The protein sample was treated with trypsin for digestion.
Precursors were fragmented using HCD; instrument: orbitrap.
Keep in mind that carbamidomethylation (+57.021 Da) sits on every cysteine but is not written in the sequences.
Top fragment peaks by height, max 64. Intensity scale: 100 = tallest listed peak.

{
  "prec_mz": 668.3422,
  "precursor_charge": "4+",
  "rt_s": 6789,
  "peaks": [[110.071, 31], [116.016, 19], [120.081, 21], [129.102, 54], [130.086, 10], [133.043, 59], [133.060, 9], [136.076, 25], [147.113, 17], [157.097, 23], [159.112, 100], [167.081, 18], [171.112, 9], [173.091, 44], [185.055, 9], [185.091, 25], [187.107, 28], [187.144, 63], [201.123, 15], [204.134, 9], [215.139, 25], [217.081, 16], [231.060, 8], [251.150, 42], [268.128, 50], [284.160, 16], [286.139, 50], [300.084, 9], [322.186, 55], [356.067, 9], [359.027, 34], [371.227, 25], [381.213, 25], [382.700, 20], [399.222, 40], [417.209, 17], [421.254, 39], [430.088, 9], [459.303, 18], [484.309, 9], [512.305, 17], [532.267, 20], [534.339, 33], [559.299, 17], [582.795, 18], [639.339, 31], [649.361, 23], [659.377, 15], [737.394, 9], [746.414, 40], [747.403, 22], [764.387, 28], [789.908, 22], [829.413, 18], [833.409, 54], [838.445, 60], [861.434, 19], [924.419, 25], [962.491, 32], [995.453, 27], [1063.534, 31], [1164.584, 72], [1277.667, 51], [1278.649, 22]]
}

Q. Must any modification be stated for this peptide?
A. The answer is no.

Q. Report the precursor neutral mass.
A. Take the m/z, subtract 1.00728, multiply what remains by 4, and you get 2669.340 Da.

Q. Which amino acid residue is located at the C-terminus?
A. Lysine, K.

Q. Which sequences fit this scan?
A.
1. LHAVLDDCAPSTILTTTDSAEGVRK	very strong

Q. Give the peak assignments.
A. 147.113 -> y1; 459.303 -> y4; 659.377 -> y6; 746.414 -> y7; 861.434 -> y8; 962.491 -> y9; 1063.534 -> y10; 532.267 -> y10++; 1164.584 -> y11; 582.795 -> y11++; 1277.667 -> y12; 639.339 -> y12++; 838.445 -> y16++; 559.299 -> y16+++; 251.150 -> b2; 322.186 -> b3; 421.254 -> b4; 534.339 -> b5; 649.361 -> b6; 764.387 -> b7; 382.700 -> b7++; 924.419 -> b8; 995.453 -> b9; 129.102 -> y1-H2O; 130.086 -> y1-NH3; 737.394 -> y14-H2O++; 157.097 -> int. GV; 167.081 -> int. PS-H2O; 171.112 -> int. AV; 185.091 -> int. PS; 187.144 -> int. TI-CO; 215.139 -> int. TI; 217.081 -> int. TD; 231.060 -> int. DD; 268.128 -> int. PST-H2O; 286.139 -> int. PST; 399.222 -> int. AVLD; 512.305 -> int. PSTIL; 110.071 -> imm(H); 133.043 -> imm(C(cam))

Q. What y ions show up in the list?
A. y1, y4, y6, y7, y8, y9, y10, y11, y12 and y16.

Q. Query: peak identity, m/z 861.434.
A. Identity of m/z 861.434: y8 - the last 8 residues (DSAEGVRK), charge 1+.

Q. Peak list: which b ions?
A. b2, b3, b4, b5, b6, b7, b8 and b9.

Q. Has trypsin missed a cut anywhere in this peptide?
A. Yes, 1; the enzyme did not cut after R24.